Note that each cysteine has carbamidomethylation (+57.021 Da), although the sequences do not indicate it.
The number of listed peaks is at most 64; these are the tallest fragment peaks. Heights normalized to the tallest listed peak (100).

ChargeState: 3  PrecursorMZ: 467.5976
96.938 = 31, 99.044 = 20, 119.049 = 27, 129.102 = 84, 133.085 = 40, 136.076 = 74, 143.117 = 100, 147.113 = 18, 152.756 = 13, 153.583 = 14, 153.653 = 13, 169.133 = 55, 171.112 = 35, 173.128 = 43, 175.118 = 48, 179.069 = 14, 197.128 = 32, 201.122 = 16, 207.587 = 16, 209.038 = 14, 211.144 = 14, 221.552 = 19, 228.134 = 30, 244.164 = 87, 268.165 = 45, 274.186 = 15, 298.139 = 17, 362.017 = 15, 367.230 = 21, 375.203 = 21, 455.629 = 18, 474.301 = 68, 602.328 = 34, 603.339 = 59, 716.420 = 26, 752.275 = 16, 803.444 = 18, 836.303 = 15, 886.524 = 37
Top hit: GLDSLLSIVQMPK
Assignment confidence: fairly high
Next best: n/a
Modified residues: none
Formula: C62H109N15O19S
Theoretical neutral mass: 1399.7745 Da
Precursor error: -2.5 ppm
Intensity explained: 30%
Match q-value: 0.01
Stretches of unproven order: G1-L2, D3-I8, V9-Q10
Peak annotations: 143.117 -> a2 | 244.164 -> y2 | 129.102 -> y1-H2O | 171.112 -> b2 | 602.328 -> y5 | 375.203 -> y3 | 147.113 -> y1

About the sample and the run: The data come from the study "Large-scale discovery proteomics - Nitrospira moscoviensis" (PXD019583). Organism of origin: Nitrospira moscoviensis. The sample: run type: fraction series; strain: M-1; genome: NZ_CP011801.1; material: cells; medium: NOB mineral salts medium with nitrite; setting: membrane bioreactor, steady state; extract: soluble protein fraction, high pH reversed-phase fractionated; fraction: high pH fraction 7. enzyme=trypsin. Which instrument? Q Exactive.